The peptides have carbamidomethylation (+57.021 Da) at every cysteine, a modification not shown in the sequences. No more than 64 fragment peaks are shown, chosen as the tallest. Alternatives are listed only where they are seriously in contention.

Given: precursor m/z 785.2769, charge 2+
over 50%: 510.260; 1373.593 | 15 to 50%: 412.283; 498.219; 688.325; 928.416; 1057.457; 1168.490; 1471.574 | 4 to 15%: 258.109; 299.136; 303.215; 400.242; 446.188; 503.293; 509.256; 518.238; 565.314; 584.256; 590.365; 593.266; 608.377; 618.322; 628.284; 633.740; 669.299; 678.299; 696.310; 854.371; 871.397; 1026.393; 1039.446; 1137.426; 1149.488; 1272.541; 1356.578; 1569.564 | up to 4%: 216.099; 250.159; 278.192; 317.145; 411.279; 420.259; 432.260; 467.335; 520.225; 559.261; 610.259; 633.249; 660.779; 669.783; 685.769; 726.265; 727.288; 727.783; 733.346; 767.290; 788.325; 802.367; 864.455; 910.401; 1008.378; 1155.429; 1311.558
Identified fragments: y2 +RK (303.215); y3 +E (432.260); y4 +A (503.293); y5 +D (618.322); y6 +D (733.346); b3 +TSQ (317.145); b4 +E (446.188); y7-H3PO4 (802.367); y9-H3PO4 (1026.393); y10-H3PO4 (1155.429); y12-H3PO4++ (685.769); b3-H2O (299.136)
Best match: TSQEGS[+79.9663]S[+79.9663]DDAERK, fairly confident
Modifications: phosphorylation on S6 and phosphorylation on S7; Calculated monoisotopic mass: 1568.5393 Da; Share of listed intensity explained: 9%; Bonds covered: 7 of 12; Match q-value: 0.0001; Protein's organism: Homo sapiens; Observed mass: 1568.539 Da; Residues whose order the peaks leave open: T1-Q3, G5-S7, R12-K13

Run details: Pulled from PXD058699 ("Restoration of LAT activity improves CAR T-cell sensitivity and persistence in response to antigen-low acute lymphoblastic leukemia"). The sample originates from Homo sapiens. The enzyme used for digestion was trypsin. The peptides were measured on Q Exactive HF-X. Fragment m/z values are singly charged equivalents where a charge could be assigned, and as recorded otherwise.